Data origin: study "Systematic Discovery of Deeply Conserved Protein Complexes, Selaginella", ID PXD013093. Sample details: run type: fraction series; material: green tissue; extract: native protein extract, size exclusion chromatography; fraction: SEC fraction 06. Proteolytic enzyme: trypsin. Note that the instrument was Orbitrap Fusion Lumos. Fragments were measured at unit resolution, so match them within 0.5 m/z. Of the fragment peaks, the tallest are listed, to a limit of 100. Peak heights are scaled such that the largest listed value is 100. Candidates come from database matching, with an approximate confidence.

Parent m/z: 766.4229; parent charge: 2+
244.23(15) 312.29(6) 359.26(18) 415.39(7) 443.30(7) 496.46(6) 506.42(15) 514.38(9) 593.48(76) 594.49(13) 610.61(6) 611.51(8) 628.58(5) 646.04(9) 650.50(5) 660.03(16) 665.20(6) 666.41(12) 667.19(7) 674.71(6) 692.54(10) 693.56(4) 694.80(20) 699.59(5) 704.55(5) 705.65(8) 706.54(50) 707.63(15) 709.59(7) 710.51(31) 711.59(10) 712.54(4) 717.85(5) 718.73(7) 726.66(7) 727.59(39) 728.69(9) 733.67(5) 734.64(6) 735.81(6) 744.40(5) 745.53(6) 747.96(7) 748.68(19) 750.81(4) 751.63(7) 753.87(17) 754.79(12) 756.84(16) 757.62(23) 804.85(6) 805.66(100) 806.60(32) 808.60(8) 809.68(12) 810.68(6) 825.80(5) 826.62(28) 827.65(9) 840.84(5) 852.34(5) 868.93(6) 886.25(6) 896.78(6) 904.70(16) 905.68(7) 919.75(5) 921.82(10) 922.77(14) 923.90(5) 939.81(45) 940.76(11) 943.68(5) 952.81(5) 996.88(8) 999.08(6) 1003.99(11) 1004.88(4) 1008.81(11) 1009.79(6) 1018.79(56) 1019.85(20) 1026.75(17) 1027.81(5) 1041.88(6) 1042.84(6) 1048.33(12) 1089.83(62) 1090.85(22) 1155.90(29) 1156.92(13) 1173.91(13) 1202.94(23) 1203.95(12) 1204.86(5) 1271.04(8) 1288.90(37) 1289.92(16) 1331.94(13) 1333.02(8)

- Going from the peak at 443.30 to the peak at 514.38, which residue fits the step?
  The gap equals 71.08 and corresponds to alanine (A), which has a residue mass of 71.04.

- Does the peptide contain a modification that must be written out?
  No, none to report.

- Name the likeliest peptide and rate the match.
  1. VTEIANVVLSFDPK: 99%

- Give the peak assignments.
  y_2: 244.23
b_3-H2O: 312.29
y_3: 359.26
a_4: 415.39
b_4: 443.30
b_5-H2O: 496.46
y_4: 506.42
b_5: 514.38
y_5: 593.48
y_5 isotope: 594.49
b_6-H2O: 610.61
b_6-NH3: 611.51
b_6: 628.58
a_7: 699.59
y_6: 706.54
y_6 isotope: 707.63
b_7-H2O: 709.59
b_7-NH3: 710.51
b_7-NH3 isotope: 711.59
b_7: 727.59
b_7 isotope: 728.69
prec-H2O++: 757.62
y_7: 805.66
y_7 isotope: 806.60
b_8-H2O: 808.60
b_8-NH3: 809.68
b_8-NH3 isotope: 810.68
b_8: 826.62
b_8 isotope: 827.65
y_8: 904.70
y_8 isotope: 905.68
b_9-H2O: 921.82
b_9-NH3: 922.77
b_9-NH3 isotope: 923.90
b_9: 939.81
b_9 isotope: 940.76
b_10-H2O: 1008.81
y_9: 1018.79
y_9 isotope: 1019.85
b_10: 1026.75
b_10 isotope: 1027.81
y_10: 1089.83
y_10 isotope: 1090.85
b_11-H2O: 1155.90
b_11-H2O isotope: 1156.92
b_11: 1173.91
y_11: 1202.94
y_11 isotope: 1203.95
b_12: 1288.90
b_12 isotope: 1289.92
y_12: 1331.94
y_12 isotope: 1333.02

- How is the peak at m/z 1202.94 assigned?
  Ion y_11 is the peak at m/z 1202.94: the last 11 residues (IANVVLSFDPK), charge 1+.

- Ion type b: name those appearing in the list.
  b4, b5, b6, b7, b8, b9, b10, b11 and b12.